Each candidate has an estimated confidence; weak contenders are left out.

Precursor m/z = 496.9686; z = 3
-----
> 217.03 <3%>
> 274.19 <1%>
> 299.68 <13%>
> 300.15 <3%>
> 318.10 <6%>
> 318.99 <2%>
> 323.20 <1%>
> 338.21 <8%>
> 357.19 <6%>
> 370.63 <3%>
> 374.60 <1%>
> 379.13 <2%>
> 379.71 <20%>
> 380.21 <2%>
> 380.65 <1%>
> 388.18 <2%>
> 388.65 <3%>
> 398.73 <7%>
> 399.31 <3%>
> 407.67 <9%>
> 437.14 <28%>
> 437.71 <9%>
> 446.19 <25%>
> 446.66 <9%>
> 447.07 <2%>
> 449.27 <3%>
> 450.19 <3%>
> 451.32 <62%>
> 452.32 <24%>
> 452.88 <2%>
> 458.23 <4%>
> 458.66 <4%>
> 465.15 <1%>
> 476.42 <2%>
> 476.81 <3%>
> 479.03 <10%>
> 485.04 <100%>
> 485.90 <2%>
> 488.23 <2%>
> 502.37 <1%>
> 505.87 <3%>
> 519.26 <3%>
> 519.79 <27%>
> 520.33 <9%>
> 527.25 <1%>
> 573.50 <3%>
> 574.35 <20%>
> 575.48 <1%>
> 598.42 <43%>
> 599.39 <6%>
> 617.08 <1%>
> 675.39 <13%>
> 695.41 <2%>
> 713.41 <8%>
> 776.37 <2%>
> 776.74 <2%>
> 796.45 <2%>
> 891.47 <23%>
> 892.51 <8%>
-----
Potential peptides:
1. (tmtpro)-LGVTTDFK(tmtpro) (prob. 99%)
Modified residues: a TMTpro tag on the N-terminus and a TMTpro tag on K8; Elemental formula: C56[13C]14H115N11[15N]4O19; Intensity explained: 63%; Cleavages seen: 5 of 7; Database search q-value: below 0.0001; Protein match: Small ribosomal subunit protein uS3 (rpsC, A0A291QDP0); Precursor neutral mass: 1487.884 Da; Residues whose order the peaks leave open: L1-V3
Identified fragments: y_1 451.32 | y_2 598.42 | y_2++ 299.68 | y_3 713.41 | y_3++ 357.19 | y_4++ 407.67 | b_3 574.35 | b_4 675.39 | b_4++ 338.21 | b_5 776.37 | b_5++ 388.65 | b_6 891.47 | b_6++ 446.19 | b_7++ 519.79 | y_4-H2O 796.45 | y_4-H2O++ 398.73 | y_5-H2O++ 449.27 | b_5-H2O++ 379.71 | b_6-H2O++ 437.14 | y_1 M+1 452.32 | b_3 M+1 575.48 | y_2 M+1 599.39 | b_6 M+1 892.51

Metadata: The sample material stems from Streptomyces formicae. Sample conditions: material: whole-cell biomass; medium: SFM agar; time: 5 days growth. Protease: trypsin. The measurements used Orbitrap Eclipse as the mass spectrometer and CID for fragmentation. The fragment scans are low resolution (about ±0.5 m/z).